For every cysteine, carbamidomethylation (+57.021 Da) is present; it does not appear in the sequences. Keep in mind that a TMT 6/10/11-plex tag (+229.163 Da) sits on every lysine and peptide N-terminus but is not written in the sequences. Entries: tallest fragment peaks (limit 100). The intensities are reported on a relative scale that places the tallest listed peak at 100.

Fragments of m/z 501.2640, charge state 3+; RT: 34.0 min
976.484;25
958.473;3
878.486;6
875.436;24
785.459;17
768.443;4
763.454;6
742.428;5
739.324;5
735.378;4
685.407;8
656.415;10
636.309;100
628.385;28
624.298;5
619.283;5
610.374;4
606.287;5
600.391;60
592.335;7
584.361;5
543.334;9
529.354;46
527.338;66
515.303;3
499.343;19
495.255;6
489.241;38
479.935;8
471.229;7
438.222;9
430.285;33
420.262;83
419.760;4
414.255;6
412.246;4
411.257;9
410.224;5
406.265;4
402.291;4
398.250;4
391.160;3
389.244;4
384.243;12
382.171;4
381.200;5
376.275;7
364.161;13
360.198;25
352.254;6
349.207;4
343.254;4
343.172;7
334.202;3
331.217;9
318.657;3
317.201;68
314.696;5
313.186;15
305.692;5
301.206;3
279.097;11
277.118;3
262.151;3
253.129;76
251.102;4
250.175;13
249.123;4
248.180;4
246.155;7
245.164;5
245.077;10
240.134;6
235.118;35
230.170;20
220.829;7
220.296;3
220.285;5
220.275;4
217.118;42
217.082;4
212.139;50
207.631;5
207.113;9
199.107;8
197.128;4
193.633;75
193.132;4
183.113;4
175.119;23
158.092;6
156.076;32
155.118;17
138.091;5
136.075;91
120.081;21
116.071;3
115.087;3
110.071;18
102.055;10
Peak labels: 156.076 y1 +H, 253.129 y2 +P, 382.171 y3 +E, 495.255 y4 +L, 624.298 y5 +E, 739.324 y6 +D, 331.217 b1 +T, 430.285 b2 +V, 529.354 b3 +V, 600.391 b4 +A, 763.454 b5 +Y, 878.486 b6 +D, 235.118 y2-H2O, 364.161 y3-H2O, 606.287 y5-H2O, 402.291 a2, 102.055 E immonium, 110.071 H immonium, 136.075 Y immonium, 230.170 cleaved tag
Interpretation: TVVAYDELEPH
Estimated probability: 0.99
Close rivals: none in contention
Modified residues: only the fixed ones; Molecular formula: C65[13C]4H105N14[15N]O22; Theoretical neutral mass: 1500.7663 Da; Precursor mass error: +2.6 ppm; Taxon: Oceanidesulfovibrio marinus; Stretches of unproven order: none

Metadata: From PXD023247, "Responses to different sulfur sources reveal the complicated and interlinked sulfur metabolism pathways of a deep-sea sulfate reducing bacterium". Taxonomy: Oceanidesulfovibrio marinus. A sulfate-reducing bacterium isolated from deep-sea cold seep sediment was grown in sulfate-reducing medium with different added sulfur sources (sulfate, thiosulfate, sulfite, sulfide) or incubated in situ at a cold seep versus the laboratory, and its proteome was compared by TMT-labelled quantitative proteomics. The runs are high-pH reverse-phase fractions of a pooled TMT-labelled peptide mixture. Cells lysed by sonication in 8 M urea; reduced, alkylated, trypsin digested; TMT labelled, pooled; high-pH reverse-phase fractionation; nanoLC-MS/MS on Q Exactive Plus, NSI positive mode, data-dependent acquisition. Sample details: run type: fraction series; strain: CS1; material: cells. Digestion: trypsin. Recorded with HCD fragmentation (instrument: Q Exactive Plus).